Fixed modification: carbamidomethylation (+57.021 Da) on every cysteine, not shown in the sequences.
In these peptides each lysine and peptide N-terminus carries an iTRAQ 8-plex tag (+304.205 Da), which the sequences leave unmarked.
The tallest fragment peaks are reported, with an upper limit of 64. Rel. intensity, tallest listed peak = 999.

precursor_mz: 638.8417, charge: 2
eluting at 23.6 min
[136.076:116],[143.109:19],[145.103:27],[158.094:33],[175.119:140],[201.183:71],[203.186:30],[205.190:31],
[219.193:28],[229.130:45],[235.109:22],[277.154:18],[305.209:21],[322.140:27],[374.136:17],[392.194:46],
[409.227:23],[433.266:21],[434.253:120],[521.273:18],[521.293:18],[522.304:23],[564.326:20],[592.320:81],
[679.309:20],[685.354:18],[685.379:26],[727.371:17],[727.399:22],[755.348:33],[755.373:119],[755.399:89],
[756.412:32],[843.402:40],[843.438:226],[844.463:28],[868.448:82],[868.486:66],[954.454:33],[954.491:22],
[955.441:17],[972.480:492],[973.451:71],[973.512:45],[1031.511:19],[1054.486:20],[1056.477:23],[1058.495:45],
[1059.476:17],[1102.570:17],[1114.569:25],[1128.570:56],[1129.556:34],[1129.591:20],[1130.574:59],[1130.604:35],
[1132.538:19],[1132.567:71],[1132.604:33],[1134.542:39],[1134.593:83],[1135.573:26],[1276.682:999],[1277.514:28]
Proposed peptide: ESAYLYAR - 99%
Calculated monoisotopic mass: 1275.6766 Da | Share of listed intensity explained: 52% | Cleavages seen: 6 of 7 | From protein: Mimecan (OGN, A0ABI7X2D5) | Organism: Felis catus
Ion assignments:
m/z 1276.68: parent
m/z 843.44: y7
m/z 175.12: y1
m/z 434.25: b1
m/z 136.08: Imm-Y
m/z 755.40: b4
m/z 592.32: b3
m/z 868.49: b5
m/z 392.19: y3-NH3
m/z 229.13: y2-NH3
m/z 158.09: y1-NH3
m/z 756.41: y6
m/z 322.14: internal SAY
m/z 409.23: y3
m/z 522.30: y4
m/z 727.40: a4
m/z 564.33: a3
m/z 685.35: y5
m/z 521.29: b2
m/z 1102.57: b7

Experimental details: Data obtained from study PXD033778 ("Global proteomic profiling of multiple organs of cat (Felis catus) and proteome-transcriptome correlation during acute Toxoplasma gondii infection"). Derived from Felis catus. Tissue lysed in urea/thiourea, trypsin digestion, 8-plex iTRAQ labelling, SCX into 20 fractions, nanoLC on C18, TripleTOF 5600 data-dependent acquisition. Conditions of this sample: time: 7 days post-infection. The proteins had been digested by trypsin. Instrument: TripleTOF 5600.